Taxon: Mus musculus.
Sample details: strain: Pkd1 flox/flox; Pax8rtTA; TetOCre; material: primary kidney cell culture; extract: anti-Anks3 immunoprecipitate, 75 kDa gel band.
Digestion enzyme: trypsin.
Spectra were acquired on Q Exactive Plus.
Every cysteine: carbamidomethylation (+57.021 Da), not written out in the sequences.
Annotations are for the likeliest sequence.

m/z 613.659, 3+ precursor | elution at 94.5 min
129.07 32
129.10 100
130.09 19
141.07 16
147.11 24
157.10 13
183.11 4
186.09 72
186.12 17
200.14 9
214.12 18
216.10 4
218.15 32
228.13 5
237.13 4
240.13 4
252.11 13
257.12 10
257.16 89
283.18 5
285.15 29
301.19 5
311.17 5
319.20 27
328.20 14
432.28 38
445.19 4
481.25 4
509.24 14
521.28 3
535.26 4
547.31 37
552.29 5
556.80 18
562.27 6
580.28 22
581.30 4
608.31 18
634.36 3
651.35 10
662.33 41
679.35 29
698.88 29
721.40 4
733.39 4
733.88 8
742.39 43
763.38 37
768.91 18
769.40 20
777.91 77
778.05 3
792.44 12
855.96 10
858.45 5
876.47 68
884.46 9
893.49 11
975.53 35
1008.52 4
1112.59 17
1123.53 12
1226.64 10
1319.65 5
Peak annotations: 129.10 -> y1-H2O, 257.16 -> a4, 777.91 -> y15^2, 186.09 -> b3, 876.47 -> y8, 742.39 -> y14^2, 662.33 -> y6, 432.28 -> y4, 763.38 -> y7, 547.31 -> y5, 975.53 -> y9, 218.15 -> y2, 129.07 -> b2, 285.15 -> b4, 698.88 -> y13^2, 319.20 -> y3, 147.11 -> y1, 769.40 -> y15-NH3^2, 130.09 -> y1-NH3, 556.80 -> y10^2, 768.91 -> y15-H2O^2, 214.12 -> internal GGV, 1112.59 -> y10, 157.10 -> internal GV, 252.11 -> internal NH, 1226.64 -> y11, 855.96 -> y17^2, 200.14 -> y2-H2O, 884.46 -> y18^2, 733.88 -> y14-NH3^2, 301.19 -> y3-H2O, 858.45 -> y8-H2O, 228.13 -> internal LN, 237.13 -> internal HV, 216.10 -> internal ASG, 733.39 -> y14-H2O^2, 445.19 -> internal LTN(deam)D
Peptide candidates:
1. AGGVASGLNHVLTN(deam)DLTAK - firm
Formula: C78H131N23O28
Calculated mass: 1837.9534 Da
Intensity explained: 80%
Cleavages seen: 17 of 18
From protein: Scinderin (Scin, Q60604)
Location: 119-137
Stretches of unproven order: G7-L8